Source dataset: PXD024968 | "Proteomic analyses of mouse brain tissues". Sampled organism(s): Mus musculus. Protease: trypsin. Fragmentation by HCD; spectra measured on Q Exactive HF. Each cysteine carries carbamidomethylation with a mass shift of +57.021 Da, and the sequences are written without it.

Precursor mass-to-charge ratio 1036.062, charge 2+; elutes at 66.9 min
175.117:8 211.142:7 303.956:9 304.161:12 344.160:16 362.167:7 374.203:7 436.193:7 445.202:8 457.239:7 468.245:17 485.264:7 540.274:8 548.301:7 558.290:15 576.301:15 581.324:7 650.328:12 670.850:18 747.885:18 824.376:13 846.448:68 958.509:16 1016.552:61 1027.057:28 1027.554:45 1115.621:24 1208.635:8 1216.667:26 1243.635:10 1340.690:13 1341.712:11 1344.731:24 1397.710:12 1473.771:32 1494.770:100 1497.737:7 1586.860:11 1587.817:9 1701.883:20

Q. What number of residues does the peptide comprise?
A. The peptide is 18 residues long.

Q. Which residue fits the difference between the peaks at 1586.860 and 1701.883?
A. A gap of 115.023 fits aspartate (D), residue mass 115.027.

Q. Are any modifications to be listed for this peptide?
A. The answer is no.

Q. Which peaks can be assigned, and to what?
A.
y1	175.117
y3	436.193
y5	650.328
y7	846.448
y9	1016.552
y10	1115.621
y11	1216.667
y12	1344.731
y13	1473.771
y14	1586.860
y15	1701.883
b4	485.264
b4-NH3	468.245
b5-NH3	581.324
b11-NH3	1208.635
parent-H2O++	1027.057
parent-NH3++	1027.554

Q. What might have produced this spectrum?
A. QLKDIEQTVGLPVTLTCR
Reliability: 0.99
Likely interfering peptide: LPYTTPGPPSTPWVSNVTR (2+, m/z 1035.54): b2 211.142, b5 576.301, y8 958.509, y11 1243.635, y12 1340.690, y13 1397.710, y14 1494.770